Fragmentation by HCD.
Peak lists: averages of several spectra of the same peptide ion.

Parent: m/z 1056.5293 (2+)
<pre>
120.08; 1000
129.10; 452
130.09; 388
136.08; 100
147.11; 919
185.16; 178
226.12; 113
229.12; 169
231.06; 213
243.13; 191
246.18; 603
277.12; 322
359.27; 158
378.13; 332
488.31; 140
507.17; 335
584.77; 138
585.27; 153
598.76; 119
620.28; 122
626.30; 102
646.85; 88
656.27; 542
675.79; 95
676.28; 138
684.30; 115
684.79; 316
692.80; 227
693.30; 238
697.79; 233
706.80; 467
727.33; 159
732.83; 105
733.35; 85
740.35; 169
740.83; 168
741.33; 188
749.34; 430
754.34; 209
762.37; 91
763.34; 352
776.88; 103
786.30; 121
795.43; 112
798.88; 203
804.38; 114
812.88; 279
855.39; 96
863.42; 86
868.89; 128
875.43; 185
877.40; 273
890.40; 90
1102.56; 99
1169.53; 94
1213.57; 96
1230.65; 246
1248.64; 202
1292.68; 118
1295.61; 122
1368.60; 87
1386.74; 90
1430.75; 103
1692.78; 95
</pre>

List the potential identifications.
DDFEITVPQIDTLVEIVK, carrying a potassium ion in place of a proton (+37.956 Da) at an undetermined site, probability 99%

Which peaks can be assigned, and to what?
y1 147.11
y2 246.18
y3 359.27
y4 488.31
y11 1292.68
y11++ 646.85
b2 231.06
b3 378.13
b4 507.17
y1-H2O 129.10
y1-NH3 130.09
Imm-F 120.08

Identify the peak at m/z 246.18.
You are looking at y2 at m/z 246.18, which corresponds to the last 2 residues (VK), charge 1+.

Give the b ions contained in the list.
b2, b3 and b4.

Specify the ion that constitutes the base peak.
At m/z 120.08 the ion is Imm-F, which denotes the immonium ion of phenylalanine.

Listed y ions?
y1, y2, y3, y4 and y11.